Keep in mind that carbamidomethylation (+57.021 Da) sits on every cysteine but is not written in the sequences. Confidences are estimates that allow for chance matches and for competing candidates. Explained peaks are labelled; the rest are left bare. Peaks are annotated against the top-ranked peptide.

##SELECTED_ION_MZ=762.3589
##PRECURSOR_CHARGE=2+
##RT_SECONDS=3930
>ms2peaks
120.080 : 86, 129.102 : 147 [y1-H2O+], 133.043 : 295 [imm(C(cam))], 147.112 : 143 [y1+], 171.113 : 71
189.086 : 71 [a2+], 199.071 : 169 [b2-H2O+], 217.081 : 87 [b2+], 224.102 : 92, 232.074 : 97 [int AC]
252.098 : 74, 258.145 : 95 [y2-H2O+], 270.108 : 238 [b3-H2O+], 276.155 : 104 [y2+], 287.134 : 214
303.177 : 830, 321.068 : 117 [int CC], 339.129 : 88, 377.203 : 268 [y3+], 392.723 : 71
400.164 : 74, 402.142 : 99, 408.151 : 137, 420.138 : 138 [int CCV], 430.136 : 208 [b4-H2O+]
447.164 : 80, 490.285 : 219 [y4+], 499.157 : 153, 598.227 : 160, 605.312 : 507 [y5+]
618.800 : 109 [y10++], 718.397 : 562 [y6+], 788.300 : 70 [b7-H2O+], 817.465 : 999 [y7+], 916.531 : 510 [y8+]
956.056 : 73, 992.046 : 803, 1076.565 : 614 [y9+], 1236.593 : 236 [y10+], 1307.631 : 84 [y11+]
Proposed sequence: ESACCVVIDLTEK (prob. 99%)
Elemental formula: C62H106N16O24S2
Calculated mass: 1522.7007 Da
Precursor mass error: +1.7 ppm
Intensity explained: 66%
Bonds covered: 11 of 12
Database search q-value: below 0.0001
Protein's organism: Nasonia vitripennis
Measured neutral mass: 1522.703 Da
Residues whose order the peaks leave open: E1-S2

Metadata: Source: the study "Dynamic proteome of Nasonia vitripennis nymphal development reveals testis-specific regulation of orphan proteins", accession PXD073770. The sample was obtained from Nasonia vitripennis. Enzymatic digestion was performed using trypsin. The instrument in this experiment was Q Exactive HF.